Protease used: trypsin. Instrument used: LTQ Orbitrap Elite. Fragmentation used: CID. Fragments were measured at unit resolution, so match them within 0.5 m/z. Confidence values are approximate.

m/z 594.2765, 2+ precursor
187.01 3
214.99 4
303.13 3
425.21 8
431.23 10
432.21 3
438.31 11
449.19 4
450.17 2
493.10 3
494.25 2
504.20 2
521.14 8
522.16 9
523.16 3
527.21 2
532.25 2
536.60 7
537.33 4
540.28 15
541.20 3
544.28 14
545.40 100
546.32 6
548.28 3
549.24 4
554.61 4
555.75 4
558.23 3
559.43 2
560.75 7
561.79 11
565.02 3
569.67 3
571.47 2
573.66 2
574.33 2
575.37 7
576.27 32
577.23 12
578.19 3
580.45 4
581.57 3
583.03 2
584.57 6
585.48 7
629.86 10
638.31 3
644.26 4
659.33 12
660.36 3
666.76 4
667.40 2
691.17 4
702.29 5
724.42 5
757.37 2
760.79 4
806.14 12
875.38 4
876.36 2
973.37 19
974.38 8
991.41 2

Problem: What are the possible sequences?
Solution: TLS(ph)FDLQQR - near certain, 98%

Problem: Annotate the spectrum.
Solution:
y2	303.13
y3 or b4-H3PO4	431.23
y7-H3PO4 2+	438.31
y4	544.28
parent-H3PO4 2+	545.40
b5	644.26
y5 or b6-H3PO4	659.33
b6	757.37
y7-H3PO4	875.38
y7-H3PO4 isotope	876.36
y7	973.37
y7 isotope	974.38

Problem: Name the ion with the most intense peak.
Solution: For m/z 545.40, the assignment is parent-H3PO4 2+: the whole peptide after loss of phosphoric acid.

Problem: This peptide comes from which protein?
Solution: N-terminal EF-hand calcium-binding protein 2 (Necab2, Q91ZP9), residues 269 to 277.

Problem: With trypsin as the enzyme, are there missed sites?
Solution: No missed cleavages.